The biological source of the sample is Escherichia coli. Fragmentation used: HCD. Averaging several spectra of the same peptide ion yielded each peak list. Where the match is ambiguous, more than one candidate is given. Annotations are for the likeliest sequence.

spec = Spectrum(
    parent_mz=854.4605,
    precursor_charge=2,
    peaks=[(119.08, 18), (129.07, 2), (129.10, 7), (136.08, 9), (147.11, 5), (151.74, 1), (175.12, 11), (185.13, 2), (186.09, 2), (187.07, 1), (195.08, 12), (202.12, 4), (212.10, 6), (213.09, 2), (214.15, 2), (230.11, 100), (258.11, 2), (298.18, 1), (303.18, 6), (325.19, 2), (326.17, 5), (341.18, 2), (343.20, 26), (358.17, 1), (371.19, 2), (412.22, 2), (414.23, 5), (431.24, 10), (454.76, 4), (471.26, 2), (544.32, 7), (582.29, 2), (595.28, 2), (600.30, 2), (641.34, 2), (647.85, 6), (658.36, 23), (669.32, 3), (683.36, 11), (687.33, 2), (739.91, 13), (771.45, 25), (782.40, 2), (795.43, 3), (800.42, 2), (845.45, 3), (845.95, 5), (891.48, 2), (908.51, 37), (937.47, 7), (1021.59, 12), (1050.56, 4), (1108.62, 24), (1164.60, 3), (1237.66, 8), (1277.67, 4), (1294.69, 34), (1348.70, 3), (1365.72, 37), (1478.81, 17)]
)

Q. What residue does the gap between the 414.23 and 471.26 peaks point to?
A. With a residue mass of 57.02, glycine (G) matches the gap of 57.03.

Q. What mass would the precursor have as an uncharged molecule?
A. Evaluating 2 × (m/z − 1.00728) gives 1706.906 Da.

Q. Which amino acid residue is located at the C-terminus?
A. The residue is arginine (R).

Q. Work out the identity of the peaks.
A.
* 129.07 = int. AG
* 175.12 = y_1
* 185.13 = int. IA
* 187.07 = int. GE
* 202.12 = a_2
* 212.10 = b_2-18
* 213.09 = b_2-17
* 230.11 = b_2
* 258.11 = int. AGE
* 303.18 = y_2
* 325.19 = b_3-18
* 326.17 = b_3-17
* 343.20 = b_3
* 371.19 = int. IAGE
* 414.23 = b_4
* 431.24 = y_3
* 454.76 = y_7^2+
* 471.26 = b_5
* 544.32 = y_4
* 582.29 = b_6-18
* 600.30 = b_6
* 641.34 = y_5-17
* 647.85 = y_11^2+
* 658.36 = y_5
* 669.32 = b_7-18
* 683.36 = y_12^2+
* 687.33 = b_7
* 739.91 = y_13^2+
* 771.45 = y_6
* 782.40 = b_8-18
* 795.43 = y_14-17^2+
* 800.42 = b_8
* 845.45 = precursor-18^2+
* 845.95 = precursor-17^2+
* 891.48 = y_7-17
* 908.51 = y_7
* 937.47 = b_9
* 1021.59 = y_8
* 1050.56 = b_10
* 1108.62 = y_9
* 1164.60 = b_11
* 1237.66 = y_10
* 1294.69 = y_11
* 1348.70 = y_12-17
* 1365.72 = y_12
* 1478.81 = y_13

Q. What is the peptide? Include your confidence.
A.
1) TQIAGESLHLNLQQR (99%)

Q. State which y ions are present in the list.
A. y1, y2, y3, y4, y5, y6, y7, y8, y9, y10, y11, y12 and y13.